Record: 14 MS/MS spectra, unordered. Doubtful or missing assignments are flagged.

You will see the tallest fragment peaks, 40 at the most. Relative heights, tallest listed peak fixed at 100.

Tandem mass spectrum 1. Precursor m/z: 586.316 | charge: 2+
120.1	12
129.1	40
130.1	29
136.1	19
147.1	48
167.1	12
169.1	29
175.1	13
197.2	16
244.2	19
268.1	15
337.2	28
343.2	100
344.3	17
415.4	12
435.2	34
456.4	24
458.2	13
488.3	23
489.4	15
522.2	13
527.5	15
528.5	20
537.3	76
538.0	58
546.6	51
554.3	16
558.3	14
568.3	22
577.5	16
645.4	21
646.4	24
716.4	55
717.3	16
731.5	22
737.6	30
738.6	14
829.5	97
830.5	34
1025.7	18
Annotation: no assignments
Best candidate: no peptide assigned

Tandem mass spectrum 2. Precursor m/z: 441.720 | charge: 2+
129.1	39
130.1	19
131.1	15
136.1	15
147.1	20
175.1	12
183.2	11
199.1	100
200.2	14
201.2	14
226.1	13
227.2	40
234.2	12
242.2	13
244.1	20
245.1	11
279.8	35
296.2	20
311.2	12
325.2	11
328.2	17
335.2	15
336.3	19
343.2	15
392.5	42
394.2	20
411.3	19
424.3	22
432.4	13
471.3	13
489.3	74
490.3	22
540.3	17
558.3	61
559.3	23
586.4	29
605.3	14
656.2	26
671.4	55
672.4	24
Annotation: 147.1 y1 +K, 234.2 y2 +S, 335.2 y3 +T, 489.3 y5 +PG, 656.2 y6 +S(ph), 227.2 b2 +LL, 394.2 b3 +S(ph), 129.1 y1-H2O, 558.3 y6-H3PO4, 279.8 y6-H3PO4 2+, 671.4 y7-H3PO4, 296.2 b3-H3PO4, 199.1 a2, 392.5 prec-H3PO4 2+, 490.3 y5 isotope, 559.3 y6-H3PO4 isotope, 672.4 y7-H3PO4 isotope
Best candidate: LLS(ph)PGTSK [near certain]

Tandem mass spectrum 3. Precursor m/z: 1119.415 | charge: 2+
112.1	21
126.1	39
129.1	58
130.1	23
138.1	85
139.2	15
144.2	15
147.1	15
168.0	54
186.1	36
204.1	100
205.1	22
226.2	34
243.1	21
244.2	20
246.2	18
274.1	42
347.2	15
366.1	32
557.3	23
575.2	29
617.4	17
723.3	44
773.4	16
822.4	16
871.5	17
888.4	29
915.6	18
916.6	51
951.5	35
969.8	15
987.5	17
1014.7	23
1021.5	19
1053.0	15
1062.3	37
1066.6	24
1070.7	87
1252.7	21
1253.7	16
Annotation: 147.1 y1 +K, 246.2 y2 +V, 347.2 y3 +T, 723.3 y6 +SC(cam)E, 822.4 y7 +V, 951.5 y8 +E, 1066.6 y9 +D, 1252.7 y11 +GE, 1062.3 y18 2+, 575.2 b5, 129.1 y1-H2O, 1053.0 y18-H2O 2+, 557.3 b5-H2O, 773.4 b7-H3PO4, 888.4 b8-H3PO4, 1070.7 prec-H3PO4 2+, 1253.7 y11 isotope
Best candidate: DSDKES(ph)EDGEDEVSC(cam)ETVK [very likely] / DS(ph)DKESEDGEDEVSC(cam)ETVK [long shot]
Too few site-determining ions to place the modification firmly.

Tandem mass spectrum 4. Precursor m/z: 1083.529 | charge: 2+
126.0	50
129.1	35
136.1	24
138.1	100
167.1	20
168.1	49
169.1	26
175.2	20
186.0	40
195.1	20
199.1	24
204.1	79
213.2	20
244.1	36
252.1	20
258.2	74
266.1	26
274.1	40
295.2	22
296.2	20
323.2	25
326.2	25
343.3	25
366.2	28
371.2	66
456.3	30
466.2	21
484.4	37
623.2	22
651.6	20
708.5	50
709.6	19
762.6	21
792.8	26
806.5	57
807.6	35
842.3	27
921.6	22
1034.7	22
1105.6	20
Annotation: no assignments
Best candidate: unknown

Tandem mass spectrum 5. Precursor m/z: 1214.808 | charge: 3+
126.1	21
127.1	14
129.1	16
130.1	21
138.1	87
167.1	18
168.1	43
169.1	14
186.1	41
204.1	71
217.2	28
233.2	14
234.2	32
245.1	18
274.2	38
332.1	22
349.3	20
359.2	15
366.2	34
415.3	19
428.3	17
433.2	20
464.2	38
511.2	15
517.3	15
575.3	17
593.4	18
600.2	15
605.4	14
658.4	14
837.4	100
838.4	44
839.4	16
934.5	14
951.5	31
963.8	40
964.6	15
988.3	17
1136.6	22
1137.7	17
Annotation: no assignments
Best candidate: no reliable match

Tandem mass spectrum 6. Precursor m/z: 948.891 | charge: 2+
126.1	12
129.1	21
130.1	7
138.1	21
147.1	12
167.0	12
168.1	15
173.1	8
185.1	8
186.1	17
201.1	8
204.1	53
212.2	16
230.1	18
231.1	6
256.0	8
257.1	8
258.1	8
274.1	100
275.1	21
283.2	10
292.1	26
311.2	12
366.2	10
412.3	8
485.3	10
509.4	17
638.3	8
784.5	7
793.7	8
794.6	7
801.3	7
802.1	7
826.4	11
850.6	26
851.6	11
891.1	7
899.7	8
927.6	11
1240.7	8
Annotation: 147.1 y1 +K, 509.4 y4 +SFQ, 638.3 y5 +E, 826.4 y7 +ST, 927.6 y8 +T, 129.1 b2 +GA, 230.1 b3 +T, 258.1 y2-NH3, 1240.7 y11-H3PO4, 212.2 b3-H2O, 311.2 b4-H2O, 412.3 b5-H2O
Best candidate: GATVTEDS(ph)ETSTESFQK [toss-up] / GATVT(ph)EDSETSTESFQK [long shot] / GATVTEDSET(ph)STESFQK [long shot]
Too few site-determining ions to place the modification firmly.

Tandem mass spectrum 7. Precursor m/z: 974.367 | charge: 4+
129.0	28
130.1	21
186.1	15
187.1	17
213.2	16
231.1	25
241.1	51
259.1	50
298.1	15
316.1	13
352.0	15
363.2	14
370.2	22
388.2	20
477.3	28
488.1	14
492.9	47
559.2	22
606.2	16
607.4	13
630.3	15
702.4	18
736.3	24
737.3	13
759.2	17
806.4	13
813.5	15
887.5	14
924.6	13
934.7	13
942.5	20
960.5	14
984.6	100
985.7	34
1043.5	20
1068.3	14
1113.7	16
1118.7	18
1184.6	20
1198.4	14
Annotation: no assignments
Best candidate: none found

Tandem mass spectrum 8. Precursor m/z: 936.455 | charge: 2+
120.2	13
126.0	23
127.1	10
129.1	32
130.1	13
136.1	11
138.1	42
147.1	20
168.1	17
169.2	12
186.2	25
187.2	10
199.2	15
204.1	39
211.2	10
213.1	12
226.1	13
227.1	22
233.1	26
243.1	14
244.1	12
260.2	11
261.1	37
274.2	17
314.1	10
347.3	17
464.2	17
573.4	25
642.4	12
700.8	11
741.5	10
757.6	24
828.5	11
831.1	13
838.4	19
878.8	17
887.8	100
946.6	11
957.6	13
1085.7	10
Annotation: 147.1 y1 +K, 260.2 y2 +L, 347.3 y3 +S, 573.4 y5 +PE, 261.1 b2 +LF, 946.6 b8, 129.1 y1-H2O, 642.4 y6-H3PO4, 741.5 y7-H3PO4, 828.5 y8-H3PO4, 957.6 y9-H3PO4, 1085.7 y10-H3PO4, 831.1 y15-H3PO4 2+, 233.1 a2, 243.1 b2-H2O or y2-NH3, 887.8 prec-H3PO4 2+, 120.2 Imm-F
Best candidate: LFLEGEKESVS(ph)PESLK [very likely] / LFLEGEKES(ph)VSPESLK [long shot]
Too few site-determining ions to place the modification firmly.

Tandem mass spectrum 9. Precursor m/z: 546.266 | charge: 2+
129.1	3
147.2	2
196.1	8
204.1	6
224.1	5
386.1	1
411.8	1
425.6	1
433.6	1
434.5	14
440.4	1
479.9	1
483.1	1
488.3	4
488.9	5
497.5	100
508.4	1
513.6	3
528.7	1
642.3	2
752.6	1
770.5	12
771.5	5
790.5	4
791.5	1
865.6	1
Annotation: no assignments
Best candidate: unidentified

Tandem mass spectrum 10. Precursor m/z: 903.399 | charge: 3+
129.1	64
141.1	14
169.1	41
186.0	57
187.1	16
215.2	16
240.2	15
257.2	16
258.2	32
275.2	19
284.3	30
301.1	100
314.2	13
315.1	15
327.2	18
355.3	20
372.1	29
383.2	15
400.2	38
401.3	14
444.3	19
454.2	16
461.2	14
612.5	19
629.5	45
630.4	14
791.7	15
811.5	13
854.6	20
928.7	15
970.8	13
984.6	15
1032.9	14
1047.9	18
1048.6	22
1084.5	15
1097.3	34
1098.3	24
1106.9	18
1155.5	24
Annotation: no assignments
Best candidate: no peptide assigned

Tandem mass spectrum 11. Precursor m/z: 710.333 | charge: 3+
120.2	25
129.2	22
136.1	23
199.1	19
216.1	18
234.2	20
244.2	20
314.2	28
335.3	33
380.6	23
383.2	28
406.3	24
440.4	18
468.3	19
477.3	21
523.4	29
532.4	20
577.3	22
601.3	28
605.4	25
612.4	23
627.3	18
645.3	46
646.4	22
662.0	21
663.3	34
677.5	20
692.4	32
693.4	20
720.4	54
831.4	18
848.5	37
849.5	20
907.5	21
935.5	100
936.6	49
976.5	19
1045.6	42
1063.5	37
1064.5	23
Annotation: 234.2 y2 +SK, 335.3 y3 +T, 406.3 y4 +A, 477.3 y5 +A, 605.4 y6 +Q, 720.4 y7 +D, 848.5 y8 +Q, 935.5 y9 +S, 468.3 y9 2+, 663.3 b6, 907.5 b8 +PF, 129.2 y1-H2O, 216.1 y2-H2O, 831.4 y8-NH3, 645.3 b6-H2O, 976.5 b9-H2O, 1063.5 b10-H2O, 532.4 b10-H2O 2+, 120.2 Imm-F, 646.4 b6-H2O isotope, 849.5 y8 isotope, 936.6 y9 isotope, 1064.5 b10-H2O isotope
Best candidate: LPS(ph)PTSPFSSLSQDQAATSK [toss-up] / LPSPTS(ph)PFSSLSQDQAATSK [long shot] / LPSPT(ph)SPFSSLSQDQAATSK [long shot]
Too few site-determining ions to place the modification firmly.

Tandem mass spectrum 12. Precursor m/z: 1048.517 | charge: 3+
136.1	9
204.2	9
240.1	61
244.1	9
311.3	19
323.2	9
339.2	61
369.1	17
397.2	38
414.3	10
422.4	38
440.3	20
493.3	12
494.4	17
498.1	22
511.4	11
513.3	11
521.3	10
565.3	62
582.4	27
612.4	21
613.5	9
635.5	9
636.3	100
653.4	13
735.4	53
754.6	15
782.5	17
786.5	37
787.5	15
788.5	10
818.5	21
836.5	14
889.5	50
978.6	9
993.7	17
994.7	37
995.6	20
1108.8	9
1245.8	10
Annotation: no assignments
Best candidate: unidentified

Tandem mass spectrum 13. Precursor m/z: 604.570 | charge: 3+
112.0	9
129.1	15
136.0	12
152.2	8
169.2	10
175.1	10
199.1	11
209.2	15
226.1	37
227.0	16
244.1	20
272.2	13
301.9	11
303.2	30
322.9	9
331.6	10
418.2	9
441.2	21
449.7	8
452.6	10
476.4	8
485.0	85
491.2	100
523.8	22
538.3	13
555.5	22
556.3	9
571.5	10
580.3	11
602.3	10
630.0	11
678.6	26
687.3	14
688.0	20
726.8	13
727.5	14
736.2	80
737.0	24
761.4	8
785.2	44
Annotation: 175.1 y1 +R, 303.2 y2 +K, 152.2 y2 2+, 418.2 y3 +D, 688.0 y11 2+, 785.2 y13 2+ +PP, 523.8 y13 3+, 244.1 b2 +EN, 226.1 b2-H2O, 491.2 y12 3+ or y13-H3PO4 3+, 736.2 y12 2+ or y13-H3PO4 2+
Best candidate: ENPPVEDSS(ph)DEDDKR [toss-up] / ENPPVEDS(ph)SDEDDKR [toss-up]
Too few site-determining ions to place the modification firmly.

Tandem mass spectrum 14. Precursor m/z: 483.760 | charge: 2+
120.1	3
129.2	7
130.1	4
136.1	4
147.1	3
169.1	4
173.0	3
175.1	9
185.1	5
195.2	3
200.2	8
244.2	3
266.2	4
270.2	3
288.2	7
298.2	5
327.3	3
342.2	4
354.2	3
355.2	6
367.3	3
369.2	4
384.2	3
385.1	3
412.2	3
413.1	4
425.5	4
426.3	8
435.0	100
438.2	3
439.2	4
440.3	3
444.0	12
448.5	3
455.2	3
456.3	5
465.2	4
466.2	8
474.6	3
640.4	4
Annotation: no assignments
Best candidate: unassigned

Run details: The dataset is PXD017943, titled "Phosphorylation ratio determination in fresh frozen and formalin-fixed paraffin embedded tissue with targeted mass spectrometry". The sample is from Homo sapiens. For these measurements the instrument was Orbitrap Fusion Lumos. Fragments were measured at unit resolution, so match them within 0.5 m/z.